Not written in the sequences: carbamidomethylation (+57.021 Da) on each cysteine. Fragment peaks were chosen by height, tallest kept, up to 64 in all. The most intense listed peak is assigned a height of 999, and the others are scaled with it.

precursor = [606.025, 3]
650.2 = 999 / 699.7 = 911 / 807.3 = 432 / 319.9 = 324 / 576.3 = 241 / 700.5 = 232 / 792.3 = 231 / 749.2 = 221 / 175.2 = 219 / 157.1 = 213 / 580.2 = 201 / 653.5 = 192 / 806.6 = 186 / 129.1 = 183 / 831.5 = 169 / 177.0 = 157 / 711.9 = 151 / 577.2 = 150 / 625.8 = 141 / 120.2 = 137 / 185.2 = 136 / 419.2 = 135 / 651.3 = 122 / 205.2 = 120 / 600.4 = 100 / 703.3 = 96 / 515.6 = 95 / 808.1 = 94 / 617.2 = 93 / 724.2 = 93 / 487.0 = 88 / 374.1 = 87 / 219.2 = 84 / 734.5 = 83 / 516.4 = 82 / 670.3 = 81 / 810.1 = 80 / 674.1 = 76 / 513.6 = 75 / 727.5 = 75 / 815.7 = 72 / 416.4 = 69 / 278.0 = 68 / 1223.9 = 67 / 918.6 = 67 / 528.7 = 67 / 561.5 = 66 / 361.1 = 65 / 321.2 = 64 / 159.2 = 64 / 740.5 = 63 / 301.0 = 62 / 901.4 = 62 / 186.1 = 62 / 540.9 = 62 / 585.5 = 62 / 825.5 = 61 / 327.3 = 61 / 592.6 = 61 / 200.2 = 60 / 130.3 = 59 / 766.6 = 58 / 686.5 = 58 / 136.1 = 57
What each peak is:
- 175.2: y1 +R
- 416.4: y3 +LK
- 740.5: y6 +ARP
- 540.9: y9^2+ +NIL
- 361.1: y9^3+
- 576.3: y10^2+ +A
- 650.2: y11^2+ +F
- 699.7: y12^2+ +V
- 749.2: y13^2+ +V
- 806.6: y14^2+ +D
- 205.2: b2 +GF
- 319.9: b3 +D
- 419.2: b4 +V
- 157.1: y1-18
- 177.0: a2
- 600.4: precursor-18^3+
- 120.2: imm(F)
Call: GFDVVFANILARPLKR
Probability correct: 99%
Theoretical neutral mass: 1815.0519 Da; Share of listed intensity explained: 46%; Bond coverage: 9 of 15; Source protein: Ribosomal protein L11 methyltransferase (prmA, A0AAX3WGF6); Protein positions: 227-242; Residues whose order the peaks leave open: G1-F2, N8-L10, A11-P13, L14-K15

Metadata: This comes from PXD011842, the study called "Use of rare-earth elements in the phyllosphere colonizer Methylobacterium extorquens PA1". The sample was prepared from Methylorubrum extorquens PA1. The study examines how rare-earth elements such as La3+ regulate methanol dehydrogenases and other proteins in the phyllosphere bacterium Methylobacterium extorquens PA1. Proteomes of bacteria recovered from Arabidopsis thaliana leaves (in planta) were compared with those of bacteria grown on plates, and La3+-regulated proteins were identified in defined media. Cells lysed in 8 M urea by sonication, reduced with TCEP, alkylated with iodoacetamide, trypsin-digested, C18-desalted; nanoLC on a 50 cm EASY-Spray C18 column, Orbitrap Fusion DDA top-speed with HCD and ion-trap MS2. Conditions of this sample: strain: PA1; material: bacterial cells. Peptides were produced with trypsin as the protease. Peptides were fragmented with HCD and the spectra were recorded on Orbitrap Fusion. Expect fragment mass errors of up to 0.5 m/z.